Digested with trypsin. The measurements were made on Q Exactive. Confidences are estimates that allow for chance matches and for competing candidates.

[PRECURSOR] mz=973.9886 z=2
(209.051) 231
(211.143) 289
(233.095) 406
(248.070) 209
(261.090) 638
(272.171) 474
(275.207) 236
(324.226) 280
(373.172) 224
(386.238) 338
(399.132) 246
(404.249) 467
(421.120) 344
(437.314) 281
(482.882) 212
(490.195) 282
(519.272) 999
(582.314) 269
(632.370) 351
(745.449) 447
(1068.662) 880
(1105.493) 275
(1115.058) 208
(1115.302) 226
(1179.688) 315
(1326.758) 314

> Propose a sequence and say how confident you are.
MEC(cam)SLEEPLILIN(deam)EKK 0.99

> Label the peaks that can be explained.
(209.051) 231 none
(211.143) 289 int(PL)
(233.095) 406 a2
(248.070) 209 int(C(cam)S)
(261.090) 638 b2
(272.171) 474 none
(275.207) 236 y2
(324.226) 280 int(PLI)
(373.172) 224 int(N(deam)EK)
(386.238) 338 y3-H2O
(399.132) 246 none
(404.249) 467 y3
(421.120) 344 b3
(437.314) 281 int(PLIL)
(482.882) 212 none
(490.195) 282 int(EC(cam)SL)
(519.272) 999 y4
(582.314) 269 none
(632.370) 351 none
(745.449) 447 y6
(1068.662) 880 y9
(1105.493) 275 none
(1115.058) 208 none
(1115.302) 226 none
(1179.688) 315 y10-H2O
(1326.758) 314 y11

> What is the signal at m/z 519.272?
The m/z 519.272 peak is y4, meaning the last 4 residues (NEKK), charge 1+.

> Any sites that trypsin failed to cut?
1: after K15.